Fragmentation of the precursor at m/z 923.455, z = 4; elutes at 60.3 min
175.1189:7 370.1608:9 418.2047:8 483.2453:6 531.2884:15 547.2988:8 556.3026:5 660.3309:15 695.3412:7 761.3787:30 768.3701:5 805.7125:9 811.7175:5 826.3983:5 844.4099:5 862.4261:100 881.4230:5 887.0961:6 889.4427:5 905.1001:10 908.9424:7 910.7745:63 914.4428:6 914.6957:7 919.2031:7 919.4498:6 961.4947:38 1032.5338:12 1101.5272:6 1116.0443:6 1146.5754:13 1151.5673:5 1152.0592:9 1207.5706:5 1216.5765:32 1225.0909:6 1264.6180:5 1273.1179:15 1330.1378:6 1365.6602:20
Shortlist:
1) [Delta:H(2)C(2)]-VDELKGTLQTMM[Oxidation]AENIRDNTELNAVTTELQDR, 55%
2) [Delta:H(2)C(2)]-VDELKGTLQTM[Oxidation]MAENIRDNTELNAVTTELQDR, 10%
Same sequence; the site is what is uncertain.
Neutral mass: 3689.791 Da
Peak identities (best match): 175.1189: y1, 370.1608: b3, 418.2047: y3, 483.2453: b4, 531.2884: y4, 547.2988: b10-18^2, 556.3026: b10^2, 660.3309: y5, 695.3412: b12^2, 761.3787: y6, 768.3701: b20^3, 844.4099: y7-18, 862.4261: y7, 887.0961: b23^3, 908.9424: b16^2, 910.7745: b24^3, 919.2031: prec-17^4, 919.4498: prec-17^4 13C, 961.4947: y8, 1032.5338: y9, 1101.5272: b19^2, 1116.0443: y19^2, 1146.5754: y10, 1151.5673: y20^2, 1152.0592: b20^2, 1207.5706: b21-18^2, 1216.5765: b21^2, 1225.0909: y21^2, 1273.1179: b22^2, 1330.1378: b23^2, 1365.6602: b24^2

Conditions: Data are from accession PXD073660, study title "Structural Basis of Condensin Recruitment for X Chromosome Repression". Sample species: Caenorhabditis elegans. Recorded for this sample: treatment: BS3 cross-linking; dose: 0.5 mM BS3; extract: in-gel trypsin digest of cross-linked bands. Digestion enzyme: trypsin. The measurements were made on Orbitrap Ascend.